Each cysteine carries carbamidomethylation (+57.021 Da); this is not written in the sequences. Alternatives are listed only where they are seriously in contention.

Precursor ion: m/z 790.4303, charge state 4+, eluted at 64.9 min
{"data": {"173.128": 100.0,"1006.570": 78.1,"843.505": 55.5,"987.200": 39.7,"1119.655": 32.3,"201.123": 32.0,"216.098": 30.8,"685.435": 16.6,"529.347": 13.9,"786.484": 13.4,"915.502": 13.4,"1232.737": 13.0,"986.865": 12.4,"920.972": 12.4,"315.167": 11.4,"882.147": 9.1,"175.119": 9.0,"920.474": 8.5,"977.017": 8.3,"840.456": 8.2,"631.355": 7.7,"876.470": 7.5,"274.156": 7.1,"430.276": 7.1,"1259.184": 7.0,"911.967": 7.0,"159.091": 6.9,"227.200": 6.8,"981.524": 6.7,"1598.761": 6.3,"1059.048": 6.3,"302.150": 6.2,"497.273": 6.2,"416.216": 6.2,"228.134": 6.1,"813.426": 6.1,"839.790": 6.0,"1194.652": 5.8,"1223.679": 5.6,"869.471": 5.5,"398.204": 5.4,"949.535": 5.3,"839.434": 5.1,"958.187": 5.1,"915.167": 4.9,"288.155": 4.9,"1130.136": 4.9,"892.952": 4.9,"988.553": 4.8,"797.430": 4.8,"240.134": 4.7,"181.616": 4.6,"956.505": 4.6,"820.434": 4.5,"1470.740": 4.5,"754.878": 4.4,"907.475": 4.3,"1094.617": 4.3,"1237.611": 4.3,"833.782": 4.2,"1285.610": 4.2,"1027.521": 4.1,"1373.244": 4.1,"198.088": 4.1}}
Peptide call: TVSQVQQEAWQRVEEKLIYGTGVVAALR (99%)
Modified residues: none | Theoretical neutral mass: 3157.6884 Da | Precursor error: +1.2 ppm | Share of listed intensity explained: 73% | Backbone bonds with an ion: 17 of 27 | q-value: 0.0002 | Precursor neutral mass: 3157.692 Da | Order not fixed by the main ion series: T1-V2, W10-Q11, R12-K16, G22-V23, A25-L27
Interpreted peaks: 159.09 = imm(W); 173.13 = a2; 175.12 = y1; 198.09 = int. SQ-H2O; 201.12 = b2; 216.10 = int. SQ; 228.13 = int. QV; 288.16 = b3; 315.17 = int. VSQ; 398.20 = b4-H2O; 416.22 = b4; 430.28 = y4; 497.27 = b5-H2O; 529.35 = y5; 685.44 = y7; 786.48 = y8; 843.51 = y9; 882.15 = y23³⁺; 915.17 = y24³⁺; 915.50 = y24³⁺ 13C; 986.87 = y26³⁺; 987.20 = y26³⁺ 13C; 988.55 = y10-H2O; 1006.57 = y10; 1094.62 = y19²⁺; 1119.66 = y11; 1130.14 = y20²⁺; 1194.65 = y21²⁺; 1232.74 = y12; 1285.61 = b11

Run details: The analysed material came from Drosophila melanogaster. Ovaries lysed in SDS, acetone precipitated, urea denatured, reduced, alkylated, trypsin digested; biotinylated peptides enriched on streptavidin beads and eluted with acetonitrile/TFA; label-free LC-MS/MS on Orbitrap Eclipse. Recorded for this sample: material: ovary; extract: streptavidin-enriched biotinylated peptides. Proteins were cut into peptides with trypsin. Fragmentation by HCD; spectra measured on Orbitrap Eclipse.